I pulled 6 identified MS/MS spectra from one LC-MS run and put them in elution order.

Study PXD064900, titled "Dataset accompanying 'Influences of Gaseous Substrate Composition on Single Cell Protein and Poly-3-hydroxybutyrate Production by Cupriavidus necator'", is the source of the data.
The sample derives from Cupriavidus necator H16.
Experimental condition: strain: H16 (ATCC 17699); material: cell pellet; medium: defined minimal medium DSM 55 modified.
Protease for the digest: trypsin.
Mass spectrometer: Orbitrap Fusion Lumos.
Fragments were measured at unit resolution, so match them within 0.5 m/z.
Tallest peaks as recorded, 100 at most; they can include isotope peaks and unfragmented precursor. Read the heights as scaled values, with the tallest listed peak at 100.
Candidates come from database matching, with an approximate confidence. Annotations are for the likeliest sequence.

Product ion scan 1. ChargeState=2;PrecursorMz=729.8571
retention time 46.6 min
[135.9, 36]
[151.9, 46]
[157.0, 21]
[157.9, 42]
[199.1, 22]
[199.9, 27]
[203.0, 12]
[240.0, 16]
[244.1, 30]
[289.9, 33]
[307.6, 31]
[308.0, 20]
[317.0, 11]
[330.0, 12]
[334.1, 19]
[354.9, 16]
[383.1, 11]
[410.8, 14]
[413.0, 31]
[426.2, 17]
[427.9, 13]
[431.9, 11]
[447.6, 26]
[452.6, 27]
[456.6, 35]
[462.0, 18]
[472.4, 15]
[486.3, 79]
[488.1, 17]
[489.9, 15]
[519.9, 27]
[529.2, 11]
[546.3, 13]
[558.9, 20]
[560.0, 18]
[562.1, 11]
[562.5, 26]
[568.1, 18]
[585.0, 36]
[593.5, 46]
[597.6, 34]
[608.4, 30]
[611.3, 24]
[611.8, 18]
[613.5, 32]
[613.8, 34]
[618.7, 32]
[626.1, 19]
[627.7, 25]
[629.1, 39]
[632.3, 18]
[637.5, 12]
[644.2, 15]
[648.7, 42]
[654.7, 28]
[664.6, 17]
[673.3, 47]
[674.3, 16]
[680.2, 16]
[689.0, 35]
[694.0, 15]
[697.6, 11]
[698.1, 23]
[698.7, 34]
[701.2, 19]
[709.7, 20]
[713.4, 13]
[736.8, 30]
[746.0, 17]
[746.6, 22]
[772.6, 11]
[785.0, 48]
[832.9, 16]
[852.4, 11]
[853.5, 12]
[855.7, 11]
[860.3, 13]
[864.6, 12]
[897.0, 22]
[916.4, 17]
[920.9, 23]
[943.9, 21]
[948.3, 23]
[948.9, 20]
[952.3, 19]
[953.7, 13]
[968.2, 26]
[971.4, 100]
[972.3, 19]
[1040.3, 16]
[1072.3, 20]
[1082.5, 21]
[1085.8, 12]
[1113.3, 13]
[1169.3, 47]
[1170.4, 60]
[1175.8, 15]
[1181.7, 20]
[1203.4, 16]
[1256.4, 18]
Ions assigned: 427.9 -> y4 | 529.2 -> y5 +T | 644.2 -> y6 +D | 971.4 -> y9 +PET | 486.3 -> y9²⁺ | 1072.3 -> y10 +T | 1169.3 -> y11 +P | 1256.4 -> y12 +S | 629.1 -> y12²⁺ | 203.0 -> b2 +TT | 289.9 -> b3 +S | 488.1 -> b5 +PT | 585.0 -> b6 +P | 157.0 -> y1-H2O | 972.3 -> y9 isotope
First choice: TTSPTPETDTGPVR
Chance of being right: 0.99
Chemical formula: C60H99N17O25 | Error: -0.1 ppm | Cleavages seen: 8 of 13 | Order not shown by the fragments: E7-T8, G11-R14

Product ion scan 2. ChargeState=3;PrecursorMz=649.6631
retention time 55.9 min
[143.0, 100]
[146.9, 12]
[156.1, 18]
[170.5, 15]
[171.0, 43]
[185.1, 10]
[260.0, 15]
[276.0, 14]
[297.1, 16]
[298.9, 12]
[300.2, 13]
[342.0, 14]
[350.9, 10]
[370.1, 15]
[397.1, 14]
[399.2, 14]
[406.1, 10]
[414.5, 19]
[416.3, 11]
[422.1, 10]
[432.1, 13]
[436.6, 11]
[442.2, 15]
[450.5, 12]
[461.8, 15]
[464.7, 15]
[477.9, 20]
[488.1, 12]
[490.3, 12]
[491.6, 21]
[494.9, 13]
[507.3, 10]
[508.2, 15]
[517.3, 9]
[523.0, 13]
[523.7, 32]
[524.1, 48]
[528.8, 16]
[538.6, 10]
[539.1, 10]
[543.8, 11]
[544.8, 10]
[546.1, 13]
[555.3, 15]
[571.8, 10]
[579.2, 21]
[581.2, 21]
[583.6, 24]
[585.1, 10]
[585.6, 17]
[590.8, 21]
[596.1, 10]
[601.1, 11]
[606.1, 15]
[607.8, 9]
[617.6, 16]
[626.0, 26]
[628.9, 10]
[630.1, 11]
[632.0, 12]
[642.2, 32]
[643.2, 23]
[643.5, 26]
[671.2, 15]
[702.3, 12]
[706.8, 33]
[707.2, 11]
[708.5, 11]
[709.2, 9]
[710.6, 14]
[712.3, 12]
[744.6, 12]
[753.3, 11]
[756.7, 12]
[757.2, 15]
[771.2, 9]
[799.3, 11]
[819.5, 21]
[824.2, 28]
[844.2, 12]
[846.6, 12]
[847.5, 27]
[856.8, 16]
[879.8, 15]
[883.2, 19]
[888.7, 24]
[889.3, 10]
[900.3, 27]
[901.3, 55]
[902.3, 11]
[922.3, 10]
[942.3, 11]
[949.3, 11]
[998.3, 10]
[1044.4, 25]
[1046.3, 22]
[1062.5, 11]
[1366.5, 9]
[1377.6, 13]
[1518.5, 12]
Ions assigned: 146.9 -> y1 +K | 260.0 -> y2 +L | 949.3 -> y8 | 1046.3 -> y9 +P | 524.1 -> y9²⁺ | 581.2 -> y10²⁺ +D | 1377.6 -> y12 +TD | 753.3 -> y13²⁺ +K | 824.2 -> y15²⁺ +AA | 171.0 -> b2 +AV | 300.2 -> b3 +E | 671.2 -> b7 | 998.3 -> b10 +DDP | 844.2 -> b16²⁺ | 143.0 -> a2 | 901.3 -> b9 or b17²⁺
First choice: AVEAAKTDDPDKVM(ox)AELK
Chance of being right: 0.99
Chemical formula: C82H139N21O31S | Error: +0.4 ppm | Cleavages seen: 10 of 17 | Order not shown by the fragments: A1-V2, D11-E16

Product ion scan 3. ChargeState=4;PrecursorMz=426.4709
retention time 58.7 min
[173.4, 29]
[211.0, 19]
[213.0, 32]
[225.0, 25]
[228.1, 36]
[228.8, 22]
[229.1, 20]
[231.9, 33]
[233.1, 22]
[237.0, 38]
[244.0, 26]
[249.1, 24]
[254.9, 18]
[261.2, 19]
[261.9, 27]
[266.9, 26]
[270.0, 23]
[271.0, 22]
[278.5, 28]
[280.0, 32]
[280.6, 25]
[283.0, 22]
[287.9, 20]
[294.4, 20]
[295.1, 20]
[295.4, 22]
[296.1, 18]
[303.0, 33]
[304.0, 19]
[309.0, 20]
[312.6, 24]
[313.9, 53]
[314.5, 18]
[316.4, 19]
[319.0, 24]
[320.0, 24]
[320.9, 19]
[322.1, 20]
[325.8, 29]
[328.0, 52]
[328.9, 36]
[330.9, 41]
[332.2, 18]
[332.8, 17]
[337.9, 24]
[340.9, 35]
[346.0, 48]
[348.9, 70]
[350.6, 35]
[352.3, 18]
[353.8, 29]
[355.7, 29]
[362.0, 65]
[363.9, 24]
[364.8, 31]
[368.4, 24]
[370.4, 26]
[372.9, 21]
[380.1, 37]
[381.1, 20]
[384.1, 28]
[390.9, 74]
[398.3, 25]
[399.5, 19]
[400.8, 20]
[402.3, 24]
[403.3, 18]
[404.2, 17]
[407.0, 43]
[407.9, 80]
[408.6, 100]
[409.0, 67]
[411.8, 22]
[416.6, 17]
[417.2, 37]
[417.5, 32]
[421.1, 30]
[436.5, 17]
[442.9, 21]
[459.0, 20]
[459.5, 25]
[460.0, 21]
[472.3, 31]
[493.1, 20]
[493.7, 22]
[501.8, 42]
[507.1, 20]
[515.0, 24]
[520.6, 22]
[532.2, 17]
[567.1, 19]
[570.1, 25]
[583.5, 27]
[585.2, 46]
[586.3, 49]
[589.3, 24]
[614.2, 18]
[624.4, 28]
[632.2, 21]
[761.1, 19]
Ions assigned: 303.0 -> y2 +QR | 632.2 -> y5 +EEA | 346.0 -> b3 +HAH | 408.6 -> b7²⁺ | 472.3 -> b8²⁺ +K
First choice: HAHLQLDKQEEAQR
Chance of being right: 0.90
Chemical formula: C71H115N25O24 | Error: -0.1 ppm | Cleavages seen: 5 of 13 | Order not shown by the fragments: H1-H3, L4-D7, E10-A12, Q13-R14

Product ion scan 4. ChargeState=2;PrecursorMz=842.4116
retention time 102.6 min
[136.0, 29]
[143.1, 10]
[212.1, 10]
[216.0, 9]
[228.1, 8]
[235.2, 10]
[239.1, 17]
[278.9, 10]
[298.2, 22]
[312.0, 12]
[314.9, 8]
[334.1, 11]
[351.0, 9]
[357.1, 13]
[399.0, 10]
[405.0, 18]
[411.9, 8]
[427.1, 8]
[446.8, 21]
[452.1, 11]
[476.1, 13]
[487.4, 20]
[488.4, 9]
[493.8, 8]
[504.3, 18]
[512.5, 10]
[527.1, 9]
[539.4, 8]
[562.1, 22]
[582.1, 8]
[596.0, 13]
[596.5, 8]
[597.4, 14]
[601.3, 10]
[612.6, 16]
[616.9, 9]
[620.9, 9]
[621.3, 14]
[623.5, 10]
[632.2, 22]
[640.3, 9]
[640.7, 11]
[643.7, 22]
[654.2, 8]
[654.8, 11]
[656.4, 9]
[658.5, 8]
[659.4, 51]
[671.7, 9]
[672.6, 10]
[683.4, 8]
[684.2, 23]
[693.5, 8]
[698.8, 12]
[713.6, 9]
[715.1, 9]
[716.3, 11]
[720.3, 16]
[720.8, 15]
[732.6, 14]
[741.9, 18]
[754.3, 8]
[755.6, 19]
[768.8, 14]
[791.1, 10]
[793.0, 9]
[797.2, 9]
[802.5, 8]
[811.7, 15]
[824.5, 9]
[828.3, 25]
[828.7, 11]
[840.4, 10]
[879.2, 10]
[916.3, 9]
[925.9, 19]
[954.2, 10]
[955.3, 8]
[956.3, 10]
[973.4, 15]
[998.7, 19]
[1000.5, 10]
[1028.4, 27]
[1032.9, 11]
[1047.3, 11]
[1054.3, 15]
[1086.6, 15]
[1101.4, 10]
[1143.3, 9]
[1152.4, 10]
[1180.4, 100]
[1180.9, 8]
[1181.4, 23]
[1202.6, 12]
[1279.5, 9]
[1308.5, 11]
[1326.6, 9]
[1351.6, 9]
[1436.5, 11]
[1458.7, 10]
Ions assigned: 1180.4 -> y11 | 1279.5 -> y12 +V | 640.3 -> y12²⁺ | 768.8 -> y15²⁺ +SVA | 334.1 -> b3 +M(ox)SV | 405.0 -> b4 +A | 504.3 -> b5 +V | 601.3 -> b6 +P | 654.2 -> b7-H2O | 973.4 -> b10-H2O | 476.1 -> a5 | 136.0 -> imm Y
First choice: M(ox)SVAVPAGFDYANAVR
Chance of being right: 0.99
Chemical formula: C74H114N20O23S | Error: +0.0 ppm | Cleavages seen: 5 of 15 | Order not shown by the fragments: S2-V3, A7-R16

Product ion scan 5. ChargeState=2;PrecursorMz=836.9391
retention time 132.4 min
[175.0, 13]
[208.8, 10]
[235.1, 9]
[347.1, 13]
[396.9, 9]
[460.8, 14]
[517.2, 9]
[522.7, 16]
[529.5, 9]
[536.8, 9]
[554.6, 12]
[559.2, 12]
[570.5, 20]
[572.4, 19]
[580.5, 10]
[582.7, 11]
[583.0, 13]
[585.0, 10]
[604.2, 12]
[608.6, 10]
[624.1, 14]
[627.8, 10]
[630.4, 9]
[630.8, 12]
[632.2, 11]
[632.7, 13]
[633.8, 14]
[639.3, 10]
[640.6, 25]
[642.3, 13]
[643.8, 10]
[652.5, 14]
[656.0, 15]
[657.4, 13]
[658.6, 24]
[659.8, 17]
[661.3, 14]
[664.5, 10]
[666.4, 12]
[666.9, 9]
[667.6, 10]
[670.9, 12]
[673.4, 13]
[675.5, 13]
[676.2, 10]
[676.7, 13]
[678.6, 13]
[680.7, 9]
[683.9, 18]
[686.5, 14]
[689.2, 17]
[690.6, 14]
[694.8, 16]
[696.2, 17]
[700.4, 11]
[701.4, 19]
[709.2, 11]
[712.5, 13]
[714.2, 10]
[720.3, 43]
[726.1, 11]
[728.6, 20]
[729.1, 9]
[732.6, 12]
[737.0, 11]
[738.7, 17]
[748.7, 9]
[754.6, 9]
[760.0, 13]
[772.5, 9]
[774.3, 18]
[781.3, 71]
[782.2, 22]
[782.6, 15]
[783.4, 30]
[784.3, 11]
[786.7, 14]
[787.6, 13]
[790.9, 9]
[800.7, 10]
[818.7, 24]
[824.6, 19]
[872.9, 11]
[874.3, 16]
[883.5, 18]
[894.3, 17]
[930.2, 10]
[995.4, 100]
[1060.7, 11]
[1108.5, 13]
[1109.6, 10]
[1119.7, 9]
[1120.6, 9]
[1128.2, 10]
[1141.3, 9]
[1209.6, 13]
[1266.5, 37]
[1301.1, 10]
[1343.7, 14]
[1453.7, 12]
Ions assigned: 781.3 -> y6 | 894.3 -> y7 +L | 995.4 -> y8 +T | 1108.5 -> y9 +L | 554.6 -> y9²⁺ | 1209.6 -> y10 +T | 1266.5 -> y11 +G | 633.8 -> y11²⁺ | 874.3 -> b9-H2O | 175.0 -> y1 or a2 | 782.2 -> y6 isotope | 1109.6 -> y9 isotope
First choice: TTGFGTLTLPAYFQR
Chance of being right: 0.99
Chemical formula: C78H117N19O22 | Error: +1.0 ppm | Cleavages seen: 6 of 14 | Order not shown by the fragments: T1-F4, P10-R15

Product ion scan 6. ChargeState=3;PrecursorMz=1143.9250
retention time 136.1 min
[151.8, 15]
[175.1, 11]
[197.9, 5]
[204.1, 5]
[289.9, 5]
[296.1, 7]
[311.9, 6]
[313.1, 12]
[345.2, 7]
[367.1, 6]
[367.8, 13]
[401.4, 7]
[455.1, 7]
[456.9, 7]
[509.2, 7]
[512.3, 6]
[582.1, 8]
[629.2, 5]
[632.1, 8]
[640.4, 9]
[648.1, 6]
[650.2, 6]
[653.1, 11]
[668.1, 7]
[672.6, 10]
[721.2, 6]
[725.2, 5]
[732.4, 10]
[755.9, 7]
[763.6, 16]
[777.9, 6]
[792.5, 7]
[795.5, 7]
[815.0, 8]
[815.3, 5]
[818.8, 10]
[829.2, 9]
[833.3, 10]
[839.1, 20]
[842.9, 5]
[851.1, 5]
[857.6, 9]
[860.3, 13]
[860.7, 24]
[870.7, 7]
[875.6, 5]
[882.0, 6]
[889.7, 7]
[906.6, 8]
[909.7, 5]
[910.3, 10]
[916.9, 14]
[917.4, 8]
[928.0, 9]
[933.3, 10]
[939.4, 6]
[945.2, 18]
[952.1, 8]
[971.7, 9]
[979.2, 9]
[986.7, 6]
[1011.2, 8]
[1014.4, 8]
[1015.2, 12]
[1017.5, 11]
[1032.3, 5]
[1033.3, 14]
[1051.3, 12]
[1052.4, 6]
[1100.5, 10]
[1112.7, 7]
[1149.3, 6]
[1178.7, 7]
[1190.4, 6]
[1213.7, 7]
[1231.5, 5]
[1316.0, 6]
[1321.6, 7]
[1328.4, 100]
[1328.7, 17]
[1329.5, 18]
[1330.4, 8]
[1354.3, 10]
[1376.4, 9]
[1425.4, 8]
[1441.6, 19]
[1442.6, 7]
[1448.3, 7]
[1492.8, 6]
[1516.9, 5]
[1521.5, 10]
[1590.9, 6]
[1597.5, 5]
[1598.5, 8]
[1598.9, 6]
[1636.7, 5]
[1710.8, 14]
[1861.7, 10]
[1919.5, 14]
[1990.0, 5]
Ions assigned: 175.1 -> y1 +R | 345.2 -> y3 +AV | 933.3 -> y8 | 1032.3 -> y9 +V | 1231.5 -> y11 +QA | 1328.4 -> y12 +P | 1441.6 -> y13 +L | 1710.8 -> y16 +LGV | 860.7 -> b18²⁺ | 916.9 -> b19²⁺ +L | 945.2 -> b20²⁺ +G | 1051.3 -> b22²⁺ +VL | 1100.5 -> b23²⁺ +P | 455.1 -> y4-H2O | 815.3 -> y7-NH3 | 1014.4 -> y9-H2O | 1213.7 -> y11-H2O | 1017.5 -> y20-H2O²⁺ | 1442.6 -> y13 isotope
First choice: EAEAGEAPRPEAVAAAQALGVLPQAVTEETQAVR
Chance of being right: 0.90
Chemical formula: C146H241N43O52 | Error: -0.1 ppm | Cleavages seen: 10 of 33 | Order not shown by the fragments: E1-A18, Q24-A25, T27-Q31, A32-V33